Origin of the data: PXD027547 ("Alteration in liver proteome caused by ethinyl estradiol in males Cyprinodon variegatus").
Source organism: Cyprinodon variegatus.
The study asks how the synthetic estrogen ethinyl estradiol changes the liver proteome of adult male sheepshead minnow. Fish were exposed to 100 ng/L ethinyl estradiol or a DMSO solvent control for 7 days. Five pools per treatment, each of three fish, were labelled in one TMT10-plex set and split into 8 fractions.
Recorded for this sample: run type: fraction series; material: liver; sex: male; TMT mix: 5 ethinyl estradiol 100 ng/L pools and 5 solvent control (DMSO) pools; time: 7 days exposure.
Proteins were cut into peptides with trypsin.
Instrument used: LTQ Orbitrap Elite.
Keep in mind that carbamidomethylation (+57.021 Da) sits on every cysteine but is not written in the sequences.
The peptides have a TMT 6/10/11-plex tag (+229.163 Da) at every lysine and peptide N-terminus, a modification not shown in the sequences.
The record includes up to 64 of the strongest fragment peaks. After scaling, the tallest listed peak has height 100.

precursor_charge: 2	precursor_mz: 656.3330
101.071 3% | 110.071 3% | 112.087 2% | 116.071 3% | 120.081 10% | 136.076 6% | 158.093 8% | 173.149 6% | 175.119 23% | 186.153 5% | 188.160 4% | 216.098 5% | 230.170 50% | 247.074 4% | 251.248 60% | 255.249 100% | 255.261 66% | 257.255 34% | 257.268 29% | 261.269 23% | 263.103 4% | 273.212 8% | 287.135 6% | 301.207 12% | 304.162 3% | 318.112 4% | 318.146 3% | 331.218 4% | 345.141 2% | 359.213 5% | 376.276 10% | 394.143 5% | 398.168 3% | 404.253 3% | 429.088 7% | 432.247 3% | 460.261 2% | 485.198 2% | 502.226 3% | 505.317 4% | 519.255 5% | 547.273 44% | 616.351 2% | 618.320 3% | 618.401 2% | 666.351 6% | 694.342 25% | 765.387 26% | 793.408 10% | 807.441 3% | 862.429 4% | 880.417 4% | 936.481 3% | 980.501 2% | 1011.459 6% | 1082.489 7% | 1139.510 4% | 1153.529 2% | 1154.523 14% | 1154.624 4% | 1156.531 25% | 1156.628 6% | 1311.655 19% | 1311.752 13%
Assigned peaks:
- 175.119: y1 +R
- 304.162: y2 +E
- 519.255: y4 +SQ
- 618.320: y5 +V
- 765.387: y6 +F
- 880.417: y7 +D
- 1011.459: y8 +M
- 301.207: b1 +A
- 432.247: b2 +M
- 547.273: b3 +D
- 694.342: b4 +F
- 793.408: b5 +V
- 158.093: y1-17
- 287.135: y2-17
- 502.226: y4-17
- 862.429: b6-18
- 273.212: a1
- 404.253: a2
- 666.351: a4
- 1311.655: prec
- 345.141: internal SQE
- 394.143: internal MDF
- 101.071: immonium Q
- 112.087: immonium R-17
- 120.081: immonium F
- 230.170: whole tag
Call: AMDFVSQER [confident, 99%]
Formula: C53[13C]4H91N14[15N]O18S
Monoisotopic mass: 1310.6492 Da
Mass error: +1.7 ppm
Explained intensity: 38%
Backbone bonds with an ion: 7 of 8
Species: Cyprinodon variegatus
Precursor neutral mass: 1310.651 Da
Order taken from the database: S6-Q7